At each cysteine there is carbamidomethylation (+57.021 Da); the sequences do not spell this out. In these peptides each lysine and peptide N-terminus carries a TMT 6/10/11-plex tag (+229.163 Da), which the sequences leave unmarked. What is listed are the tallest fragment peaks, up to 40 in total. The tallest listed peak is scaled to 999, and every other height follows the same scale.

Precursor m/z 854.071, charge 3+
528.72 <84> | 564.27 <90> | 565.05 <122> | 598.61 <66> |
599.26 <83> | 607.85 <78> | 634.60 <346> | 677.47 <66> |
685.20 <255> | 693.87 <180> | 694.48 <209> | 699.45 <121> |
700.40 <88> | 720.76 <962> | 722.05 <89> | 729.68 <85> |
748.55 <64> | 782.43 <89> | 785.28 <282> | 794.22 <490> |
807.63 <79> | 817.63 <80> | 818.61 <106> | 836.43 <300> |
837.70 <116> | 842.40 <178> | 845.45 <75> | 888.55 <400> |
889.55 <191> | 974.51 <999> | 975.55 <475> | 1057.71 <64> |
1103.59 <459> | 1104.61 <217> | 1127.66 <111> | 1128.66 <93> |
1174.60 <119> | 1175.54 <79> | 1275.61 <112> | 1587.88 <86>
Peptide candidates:
1. AAAASSEAPAASATAEPEAGDQDSR (0.90)
Share of listed intensity explained: 77%
Backbone bonds with an ion: 11 of 24
Precursor neutral mass: 2559.191 Da
Specificity: one end was not made by the enzyme
Order not fixed by the main ion series: A1-E7, P9-A11, G20-R25
Labelled peaks: y6 677.47 | y7 748.55 | y9 974.51 | y10 1103.59 | y11 1174.60 | y12 1275.61 | y17²⁺ 836.43 | b7 817.63 | b8 888.55 | b11 1127.66 | b12²⁺ 607.85 | b14²⁺ 693.87 | b15²⁺ 729.68 | b16²⁺ 794.22 | b17²⁺ 842.40 | b13-H2O²⁺ 634.60 | b14-H2O²⁺ 685.20 | b15-H2O²⁺ 720.76 | b8 M+1 889.55 | y9 M+1 975.55 | y10 M+1 1104.61 | b11 M+1 1128.66 | y11 M+1 1175.54

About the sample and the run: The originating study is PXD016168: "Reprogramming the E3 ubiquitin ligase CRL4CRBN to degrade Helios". Species sampled: Homo sapiens. Experimental condition: run type: fraction series; strain: Jurkat; material: cells; health: T-cell acute lymphoblastic leukemia cell line; time: 4 hours; tmt channels: vehicle (DMSO) x3, ALV1 1 µM, ALV2 1 µM; fraction: 13. The proteins were cleaved with trypsin. Instrument used: Orbitrap Fusion Lumos. Fragmentation used: CID. Fragment masses are of low resolution, good to about 0.5 m/z.